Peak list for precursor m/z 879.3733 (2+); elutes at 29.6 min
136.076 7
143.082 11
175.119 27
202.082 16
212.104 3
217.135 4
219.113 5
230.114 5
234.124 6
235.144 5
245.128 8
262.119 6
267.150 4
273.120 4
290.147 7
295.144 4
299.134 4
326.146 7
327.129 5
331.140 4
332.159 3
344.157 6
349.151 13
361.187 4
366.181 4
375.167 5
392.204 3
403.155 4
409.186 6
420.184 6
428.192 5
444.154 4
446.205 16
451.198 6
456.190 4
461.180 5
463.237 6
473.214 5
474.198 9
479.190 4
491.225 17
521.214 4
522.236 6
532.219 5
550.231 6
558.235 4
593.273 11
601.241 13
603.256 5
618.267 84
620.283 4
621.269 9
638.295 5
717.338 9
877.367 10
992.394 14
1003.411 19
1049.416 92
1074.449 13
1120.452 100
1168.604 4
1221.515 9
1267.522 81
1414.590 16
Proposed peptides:
  AASNFFAGS(+27.99)C(+57.02)VPC(+57.02)ADR - 0.90
Modified residues: formylation on S9, carbamidomethylation on C10 and carbamidomethylation on C13; Molecular formula: C73H108N22O25S2; Theoretical neutral mass: 1756.7297 Da; Mass error: +1.3 ppm; Order taken from the database: none
Matched peaks: 175.119: y1+, 290.147: y2+, 361.187: y3+, 521.214: y4+, 618.267: y5+, 717.338: y6+, 877.367: y7+, 992.394: y8+, 1049.416: y9+, 1120.452: y10+, 1267.522: y11+, 1414.590: y12+, 143.082: b2+, 230.114: b3+, 344.157: b4+, 491.225: b5+, 638.295: b6+, 273.120: y2-NH3+, 601.241: y5-NH3+, 212.104: b3-H2O+, 326.146: b4-H2O+, 327.129: b4-NH3+, 473.214: b5-H2O+, 474.198: b5-NH3+, 620.283: b6-H2O+, 621.269: b6-NH3+, 202.082: int. SN, 219.113: int. FA, 234.124: int. NF-CO, 262.119: int. NF, 267.150: int. FF-CO, 295.144: int. FF, 331.140: int. SNF-H2O, 349.151: int. SNF, 366.181: int. FFA, 409.186: int. NFF, 444.154: int. PC(+57.02)AD

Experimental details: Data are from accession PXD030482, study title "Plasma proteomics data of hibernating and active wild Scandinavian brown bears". The biological material was derived from Ursus arctos arctos. Recorded for this sample: material: blood plasma (EDTA); extract: 50K MWCO filter permeate. The peptides result from digestion with trypsin. Acquired on Q Exactive HF with HCD.